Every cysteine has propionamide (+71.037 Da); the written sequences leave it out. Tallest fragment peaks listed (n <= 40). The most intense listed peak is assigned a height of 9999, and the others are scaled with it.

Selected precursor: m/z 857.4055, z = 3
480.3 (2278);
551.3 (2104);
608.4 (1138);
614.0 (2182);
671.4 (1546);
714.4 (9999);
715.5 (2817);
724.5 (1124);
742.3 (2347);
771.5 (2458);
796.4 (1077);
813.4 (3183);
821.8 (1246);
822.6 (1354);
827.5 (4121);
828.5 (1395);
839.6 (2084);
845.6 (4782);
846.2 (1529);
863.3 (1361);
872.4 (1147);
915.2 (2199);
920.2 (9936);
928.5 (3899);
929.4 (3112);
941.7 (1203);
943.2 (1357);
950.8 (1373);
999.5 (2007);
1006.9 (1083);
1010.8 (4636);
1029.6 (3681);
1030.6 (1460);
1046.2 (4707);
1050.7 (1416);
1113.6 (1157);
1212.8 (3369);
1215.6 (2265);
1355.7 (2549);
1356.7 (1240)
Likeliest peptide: N(+0.98)NLQEAAAGENLEWTTLYADFAK
Probability correct: 55%
Alternatives: NN(+0.98)LQEAAAGENLEWTTLYADFAK 30%; NNLQ(+0.98)EAAAGENLEWTTLYADFAK 10%
Ion assignments for the first candidate:
480.3  y4
551.3  y5
608.4  y10++
614.0  b12++
671.4  b6
714.4  y6
715.5  y6 M+1
742.3  b7
771.5  b14++
796.4  b8-NH3
813.4  b8
821.8  b15++
827.5  y7
828.5  y7 M+1
872.4  b16++
915.2  y16++
920.2  b17-H2O++
928.5  y8
941.7  y17-H2O++
950.8  y17++
999.5  b10
1010.8  b18++
1029.6  y9
1030.6  y9 M+1
1046.2  b19++
1050.7  y19++
1113.6  b11
1212.8  b22++
1215.6  y10
1355.7  b13
1356.7  b13 M+1

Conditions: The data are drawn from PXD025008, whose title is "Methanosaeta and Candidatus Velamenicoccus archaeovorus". Conditions of this sample: run type: fraction series; organism: Methanosaeta and Candidatus Velamenicoccus archaeovorus (enrichment culture); material: cells; medium: methanogenic medium with limonene as carbon source; extract: 10 000 S pellet (10kS cells); fraction: gel slice 10. Cleaved with trypsin. MS instrument: LTQ Orbitrap Velos | fragmentation: CID. Fragment masses are of low resolution, good to about 0.5 m/z.